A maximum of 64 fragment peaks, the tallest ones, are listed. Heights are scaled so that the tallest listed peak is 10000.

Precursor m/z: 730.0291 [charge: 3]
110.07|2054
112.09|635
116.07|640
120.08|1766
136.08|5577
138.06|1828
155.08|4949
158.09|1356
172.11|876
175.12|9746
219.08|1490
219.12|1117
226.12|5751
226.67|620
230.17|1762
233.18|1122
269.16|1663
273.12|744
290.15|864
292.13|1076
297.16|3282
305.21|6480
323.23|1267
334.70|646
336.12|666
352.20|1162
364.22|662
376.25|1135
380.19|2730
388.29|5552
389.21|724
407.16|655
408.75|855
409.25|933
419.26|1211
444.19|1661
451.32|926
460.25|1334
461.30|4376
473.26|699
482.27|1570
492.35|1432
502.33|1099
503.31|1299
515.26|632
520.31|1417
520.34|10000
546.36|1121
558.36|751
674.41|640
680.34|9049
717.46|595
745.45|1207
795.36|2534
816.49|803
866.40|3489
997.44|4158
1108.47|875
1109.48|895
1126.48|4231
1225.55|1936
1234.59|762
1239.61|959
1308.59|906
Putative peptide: SK(+304.21)PGAAM(+15.99)VEMADGYAVDR (99%)
Calculated monoisotopic mass: 2187.0625 Da | Matched intensity: 71% | From protein: Heterogeneous nuclear ribonucleoprotein L (HNRNPL, P14866) | Protein positions: 417-434 | Taxon: Homo sapiens | Order taken from the database: S1-K2, P3-G4, G13-Y14
Identified fragments: 112.09 = Imm-R-NH3; 136.08 = Imm-Y; 155.08 = internal PG; 158.09 = y1-NH3; 175.12 = y1; 219.08 = internal AM(+15.99); 226.12 = internal PGA; 273.12 = y2-NH3; 290.15 = y2; 292.13 = internal GYA; 297.16 = internal PGAA; 305.21 = intact tag; 336.12 = internal DGY; 364.22 = b5-H2O++; 389.21 = y3; 407.16 = internal ADGY; 408.75 = b6++; 444.19 = internal PGAAM(+15.99); 460.25 = y4; 473.26 = b7-H2O++; 482.27 = b7++; 492.35 = a2; 502.33 = b2-H2O; 503.31 = b2-NH3; 520.34 = b2; 674.41 = b4; 680.34 = y6; 717.46 = a5; 745.45 = b5; 795.36 = y7; 816.49 = b6; 866.40 = y8; 997.44 = y9; 1108.47 = y10-H2O; 1109.48 = y10-H2O iso1; 1126.48 = y10; 1225.55 = y11; 1308.59 = y12-CH4SO

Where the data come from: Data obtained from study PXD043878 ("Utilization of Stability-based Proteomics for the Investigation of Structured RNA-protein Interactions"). The sample was taken from Homo sapiens. Experimental condition: strain: LNCaP; material: nuclear lysate. Enzymatic digestion was performed using trypsin. The mass spectrometer used was Orbitrap Exploris 480, with HCD as the fragmentation method.